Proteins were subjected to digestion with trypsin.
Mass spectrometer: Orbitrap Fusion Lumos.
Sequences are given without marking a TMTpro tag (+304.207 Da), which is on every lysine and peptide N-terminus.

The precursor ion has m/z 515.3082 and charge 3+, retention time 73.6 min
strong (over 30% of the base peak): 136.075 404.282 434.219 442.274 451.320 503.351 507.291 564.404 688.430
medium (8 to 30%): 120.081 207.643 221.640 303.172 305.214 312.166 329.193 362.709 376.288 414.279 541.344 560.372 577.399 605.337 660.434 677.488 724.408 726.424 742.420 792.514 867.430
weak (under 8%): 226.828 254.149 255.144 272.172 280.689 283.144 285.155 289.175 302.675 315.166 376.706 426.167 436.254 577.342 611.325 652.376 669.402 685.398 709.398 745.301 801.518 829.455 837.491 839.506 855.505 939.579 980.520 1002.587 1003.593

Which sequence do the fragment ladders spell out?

Precursor record: m/z 515.3082 | charge 3+ | neutral mass 1542.903 Da.

y ions: C-terminus first, starting mass water plus a proton (19.018):
y1 451.320: +432.302 = K(+304.21)
y2 564.404: +113.084 = L/I
y3 677.488: +113.084 = L/I
y4 792.514: +115.026 = D
y5 939.579: +147.065 = F
Delta mass, final y ion to intact peptide (MH+): 604.33 = a gap (could be H + Y, or N + W, after taking off the terminal +304.21, in either order)

From a start of one proton (1.007), the b ions read from the N-terminal end:
b1 442.274: +441.267 = H with the terminal +304.21
b2 605.337: +163.063 = Y
b4 867.430: +262.093 = a gap (could be D + F, or M + M, in either order)
b5 980.520: +113.090 = L/I
Last b ion to whole peptide (MH+, less water): 545.38 = a gap (could be K(+304.21) + L/I, in either order)

Calculated mass 1542.906 Da; matched peptide HYFDLLK. The masses do not tell L from I, so that choice is not read from the ladders.

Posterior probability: 0.99
Interpreted peaks:
120.081  Imm-F
136.075  Imm-Y
221.640  b1^2+
303.172  b2^2+
305.214  intact tag
376.706  b3^2+
414.279  a1
426.167  int YFD
434.219  b4^2+
442.274  b1
451.320  y1
564.404  y2
577.342  a2
605.337  b2
677.488  y3
724.408  a3
792.514  y4
867.430  b4
939.579  y5
980.520  b5